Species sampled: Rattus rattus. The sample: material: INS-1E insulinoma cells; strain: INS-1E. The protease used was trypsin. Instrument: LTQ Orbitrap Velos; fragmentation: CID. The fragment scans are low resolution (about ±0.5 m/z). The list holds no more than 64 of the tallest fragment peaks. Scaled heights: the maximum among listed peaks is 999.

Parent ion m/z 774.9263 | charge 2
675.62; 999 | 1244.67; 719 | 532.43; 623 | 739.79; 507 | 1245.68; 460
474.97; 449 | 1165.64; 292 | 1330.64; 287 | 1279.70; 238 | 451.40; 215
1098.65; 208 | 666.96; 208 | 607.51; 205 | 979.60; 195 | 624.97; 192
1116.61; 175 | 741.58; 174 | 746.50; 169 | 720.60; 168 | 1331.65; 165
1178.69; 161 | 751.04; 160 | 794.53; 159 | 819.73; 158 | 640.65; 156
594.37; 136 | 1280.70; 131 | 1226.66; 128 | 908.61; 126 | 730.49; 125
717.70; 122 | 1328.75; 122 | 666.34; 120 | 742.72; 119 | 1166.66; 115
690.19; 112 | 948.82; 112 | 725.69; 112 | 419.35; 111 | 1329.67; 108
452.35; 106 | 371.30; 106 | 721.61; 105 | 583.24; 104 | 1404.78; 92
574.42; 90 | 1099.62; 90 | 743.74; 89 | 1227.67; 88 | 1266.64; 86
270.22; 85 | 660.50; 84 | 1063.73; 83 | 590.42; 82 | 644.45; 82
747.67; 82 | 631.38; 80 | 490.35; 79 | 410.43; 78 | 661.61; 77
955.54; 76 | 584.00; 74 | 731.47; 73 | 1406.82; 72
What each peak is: 270.22 is b3 | 371.30 is b4 | 451.40 is y1 | 474.97 is y5++ | 532.43 is y6++ | 583.24 is b6-H2O | 607.51 is y2 | 631.38 is y8-H2O++ | 640.65 is y8++ | 690.19 is y9++ | 720.60 is y3 | 725.69 is y10++ | 730.49 is b7 | 731.47 is b7 13C | 819.73 is y4 | 948.82 is y5 | 1063.73 is y6 | 1098.65 is b10 | 1099.62 is b10 13C | 1178.69 is y7 | 1279.70 is y8 | 1280.70 is y8 13C
Putative IDs:
1) [+42.0106]-GAVTDDEVIRK[+304.2054] (99%)
Elemental formula: C59[13C]7H113N18[15N]O23
Explained intensity: 34%
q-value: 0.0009
From protein: THO complex subunit 7 (Thoc7, F1LXS6)
Protein positions: 2-12
Neutral mass: 1547.838 Da
Residues whose order the peaks leave open: none